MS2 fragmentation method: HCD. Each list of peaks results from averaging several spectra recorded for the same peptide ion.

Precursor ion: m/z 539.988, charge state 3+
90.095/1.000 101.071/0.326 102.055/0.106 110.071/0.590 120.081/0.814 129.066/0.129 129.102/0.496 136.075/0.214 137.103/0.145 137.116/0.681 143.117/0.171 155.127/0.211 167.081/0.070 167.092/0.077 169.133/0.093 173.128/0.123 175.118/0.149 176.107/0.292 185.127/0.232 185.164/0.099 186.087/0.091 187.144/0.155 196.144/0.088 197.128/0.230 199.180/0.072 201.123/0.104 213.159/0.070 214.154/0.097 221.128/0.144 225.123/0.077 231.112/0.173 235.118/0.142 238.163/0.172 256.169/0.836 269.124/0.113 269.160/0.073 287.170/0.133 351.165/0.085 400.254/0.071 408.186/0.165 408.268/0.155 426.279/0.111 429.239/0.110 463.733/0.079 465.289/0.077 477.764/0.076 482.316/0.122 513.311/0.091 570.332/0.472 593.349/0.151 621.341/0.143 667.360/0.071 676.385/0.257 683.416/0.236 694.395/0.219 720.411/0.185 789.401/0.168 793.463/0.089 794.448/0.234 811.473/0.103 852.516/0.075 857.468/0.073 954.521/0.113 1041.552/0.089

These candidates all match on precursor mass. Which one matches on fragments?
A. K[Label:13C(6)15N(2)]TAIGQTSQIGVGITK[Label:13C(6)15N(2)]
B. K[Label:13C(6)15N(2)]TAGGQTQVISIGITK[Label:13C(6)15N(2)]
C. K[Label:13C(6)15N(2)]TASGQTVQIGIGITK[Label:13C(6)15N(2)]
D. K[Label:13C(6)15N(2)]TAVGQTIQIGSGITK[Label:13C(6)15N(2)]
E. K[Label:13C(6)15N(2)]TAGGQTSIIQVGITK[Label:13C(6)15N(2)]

D

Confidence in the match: 99%
Matched peaks: y1-H2O = 137.116; y6 = 570.332; imm(Q) = 101.071; b7-H2O = 676.385; y7 = 683.416; y8-NH3 = 794.448; b7 = 694.395; y1 = 155.127; b2 = 238.163; b4 = 408.268; b6 = 593.349; y4 = 426.279; y8 = 811.473; y5 = 513.311; y8-H2O = 793.463; b5 = 465.289